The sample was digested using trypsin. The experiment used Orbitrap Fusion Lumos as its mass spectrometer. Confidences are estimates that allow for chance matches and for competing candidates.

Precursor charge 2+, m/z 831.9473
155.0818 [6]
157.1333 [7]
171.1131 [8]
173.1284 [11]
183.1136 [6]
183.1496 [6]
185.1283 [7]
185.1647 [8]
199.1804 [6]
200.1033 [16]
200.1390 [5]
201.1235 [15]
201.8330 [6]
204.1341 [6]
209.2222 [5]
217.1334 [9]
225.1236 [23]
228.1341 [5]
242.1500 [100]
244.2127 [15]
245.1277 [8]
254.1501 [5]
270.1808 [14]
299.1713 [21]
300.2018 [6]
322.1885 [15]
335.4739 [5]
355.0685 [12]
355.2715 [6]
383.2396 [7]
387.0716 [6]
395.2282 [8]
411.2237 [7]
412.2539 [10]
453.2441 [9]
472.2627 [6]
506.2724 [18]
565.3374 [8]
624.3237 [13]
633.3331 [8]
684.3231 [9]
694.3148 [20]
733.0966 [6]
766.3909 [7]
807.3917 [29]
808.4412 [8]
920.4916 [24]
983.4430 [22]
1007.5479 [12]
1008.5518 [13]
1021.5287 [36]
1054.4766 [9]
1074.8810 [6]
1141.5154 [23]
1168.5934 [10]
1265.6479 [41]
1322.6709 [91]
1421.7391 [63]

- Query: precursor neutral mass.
  From (m/z − 1.00728) × 2 we get 1661.880 Da.

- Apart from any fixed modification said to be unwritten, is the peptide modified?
  The answer is no.

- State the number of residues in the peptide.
  Length: 14 residues.

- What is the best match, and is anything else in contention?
  1. LQVGPFTLLNEEFR (99%)

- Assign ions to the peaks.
  322.1885 = y2, 694.3148 = y5, 807.3917 = y6, 920.4916 = y7, 1021.5287 = y8, 1168.5934 = y9, 1265.6479 = y10, 633.3331 = y10^2, 1322.6709 = y11, 1421.7391 = y12, 242.1500 = b2, 624.3237 = y10-18^2, 766.3909 = y13-18^2, 225.1236 = b2-17, 155.0818 = int(GP), 200.1390 = int(QV-28), 217.1334 = int(PF-28), 228.1341 = int(QV), 245.1277 = int(PF), 254.1501 = int(VGP)

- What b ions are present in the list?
  b2.

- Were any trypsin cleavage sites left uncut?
  Zero missed sites.

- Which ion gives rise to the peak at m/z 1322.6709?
  Identity of m/z 1322.6709: y11 - the last 11 residues (GPFTLLNEEFR), charge 1+.

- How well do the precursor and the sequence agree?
  Calculation gives m/z 831.9461, hence an error of +1.4 ppm.